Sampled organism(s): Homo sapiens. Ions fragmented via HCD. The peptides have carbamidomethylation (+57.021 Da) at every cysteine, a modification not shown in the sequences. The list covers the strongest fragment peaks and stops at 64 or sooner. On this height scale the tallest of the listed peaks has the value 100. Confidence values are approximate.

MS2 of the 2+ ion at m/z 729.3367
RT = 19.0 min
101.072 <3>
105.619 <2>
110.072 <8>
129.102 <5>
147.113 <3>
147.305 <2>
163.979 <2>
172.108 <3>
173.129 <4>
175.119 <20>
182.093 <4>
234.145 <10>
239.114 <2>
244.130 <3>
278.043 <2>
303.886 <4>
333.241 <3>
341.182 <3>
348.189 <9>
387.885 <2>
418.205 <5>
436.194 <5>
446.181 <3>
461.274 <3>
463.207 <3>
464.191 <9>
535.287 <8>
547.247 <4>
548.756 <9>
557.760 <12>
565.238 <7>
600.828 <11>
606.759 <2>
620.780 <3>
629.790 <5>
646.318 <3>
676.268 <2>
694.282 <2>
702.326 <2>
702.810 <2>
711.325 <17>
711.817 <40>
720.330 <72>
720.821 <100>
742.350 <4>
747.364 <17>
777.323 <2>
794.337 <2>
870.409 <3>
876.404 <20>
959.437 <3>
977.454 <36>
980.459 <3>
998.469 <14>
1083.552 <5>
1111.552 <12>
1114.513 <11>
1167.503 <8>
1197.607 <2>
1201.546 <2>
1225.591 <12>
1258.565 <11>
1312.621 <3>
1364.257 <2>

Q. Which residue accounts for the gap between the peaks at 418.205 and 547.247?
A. The observed gap, 129.042, agrees with the residue mass of glutamate (E), 129.043.

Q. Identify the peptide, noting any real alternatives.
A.
* QAGSHTETVEQDR [secure]

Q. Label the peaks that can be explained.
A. {"175.119": "y1", "418.205": "y3", "547.247": "y4", "646.318": "y5", "747.364": "y6", "876.404": "y7", "977.454": "y8", "1114.513": "y9", "557.760": "y9^2+", "1201.546": "y10", "1258.565": "y11", "629.790": "y11^2+", "959.437": "y8-H2O", "548.756": "y9-H2O^2+", "620.780": "y11-H2O^2+", "182.093": "b2-H2O", "239.114": "b3-H2O", "463.207": "b5-H2O", "464.191": "b5-NH3", "565.238": "b6-NH3", "694.282": "b7-NH3", "794.337": "b8-H2O", "101.072": "a1", "172.108": "a2", "720.330": "precursor-H2O^2+", "720.821": "precursor-NH3^2+", "110.072": "imm H"}

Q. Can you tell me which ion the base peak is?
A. m/z 720.821 is identified as precursor-NH3^2+, representing the whole peptide after loss of ammonia.